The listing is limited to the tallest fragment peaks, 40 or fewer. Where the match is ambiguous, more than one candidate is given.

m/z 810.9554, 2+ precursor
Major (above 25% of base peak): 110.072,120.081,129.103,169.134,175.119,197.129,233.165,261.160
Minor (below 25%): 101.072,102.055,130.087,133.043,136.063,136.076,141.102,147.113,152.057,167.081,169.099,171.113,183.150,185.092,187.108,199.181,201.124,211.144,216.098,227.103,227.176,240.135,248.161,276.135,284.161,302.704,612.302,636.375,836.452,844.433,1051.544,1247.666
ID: FLLPVSQAEFQLTK
Certainty: high
Calculated monoisotopic mass: 1619.8923 Da | Bonds covered: 7 of 13 | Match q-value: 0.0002 | Organism: Neurospora crassa | Neutral mass: 1619.896 Da | Order taken from the database: F1-L2, P4-V5, S6-Q7, A8-E9, F10-L12
Explained peaks:
m/z 120.081: imm F
m/z 233.165: a2
m/z 261.160: b2
m/z 169.134: PV-CO internal
m/z 129.103: y1-H2O
m/z 197.129: PV internal
m/z 1051.544: y9
m/z 147.113: y1
m/z 183.150: LP-CO internal
m/z 227.176: LL internal
m/z 1247.666: y11
m/z 101.072: imm Q
m/z 199.181: LL-CO internal
m/z 211.144: LP internal
m/z 130.087: y1-NH3
m/z 248.161: y2
m/z 187.108: VS internal
m/z 169.099: VS-H2O internal
m/z 636.375: y5
m/z 102.055: imm E
m/z 836.452: y7
m/z 284.161: PVS internal
m/z 216.098: SQ internal
m/z 276.135: FQ internal
m/z 612.302: PVSQAE internal

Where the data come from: Derived from Neurospora crassa. Sample conditions: strain: FGSC 2489; genotype: wild type; medium: Vogel's salts, pre-grown on 2% sucrose; treatment: glucomannodextrins; dose: 2 mM; time: 2 minute; extract: IMAC phosphopeptide enrichment. Cleaved with trypsin. The spectra were recorded on Q Exactive.